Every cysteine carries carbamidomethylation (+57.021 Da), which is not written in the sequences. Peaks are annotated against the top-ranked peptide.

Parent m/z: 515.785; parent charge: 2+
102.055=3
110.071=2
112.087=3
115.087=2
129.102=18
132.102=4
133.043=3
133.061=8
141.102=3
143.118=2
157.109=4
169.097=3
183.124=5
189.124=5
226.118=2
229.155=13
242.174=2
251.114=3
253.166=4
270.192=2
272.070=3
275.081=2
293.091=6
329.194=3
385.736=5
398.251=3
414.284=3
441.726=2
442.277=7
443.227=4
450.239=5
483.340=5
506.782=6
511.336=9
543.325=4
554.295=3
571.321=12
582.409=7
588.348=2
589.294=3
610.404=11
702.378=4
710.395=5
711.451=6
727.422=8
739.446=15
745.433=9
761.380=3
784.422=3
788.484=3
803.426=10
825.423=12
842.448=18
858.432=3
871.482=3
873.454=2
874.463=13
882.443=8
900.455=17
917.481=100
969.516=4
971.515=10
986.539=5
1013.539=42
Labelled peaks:
ion	m/z
y1 +L	132.102
y2 +G	189.124
y5 +ERD	589.294
y6 +I	702.378
y7 +T	803.426
y8 +A	874.463
b3 +RAT	329.194
b4 +I	442.277
b5 +E	571.321
b6 +R	727.422
b7 +D	842.448
b8^2+ +G	450.239
y4-NH3	443.227
b5-NH3	554.295
b6-NH3	710.395
b7-NH3	825.423
b8-NH3	882.443
b8-NH3^2+	441.726
a4	414.284
a5	543.325
parent-H2O^2+	506.782
imm E	102.055
imm R-NH3	112.087
Interpretation: RATIERDGL
Conf.: 0.99
Modified residues: none; Formula: C42H75N15O15; Matched intensity: 29%; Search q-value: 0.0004; Organism: Caenorhabditis elegans; Residues whose order the peaks leave open: none

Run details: The material is from Caenorhabditis elegans. Enzymatic digestion was performed using chymotrypsin.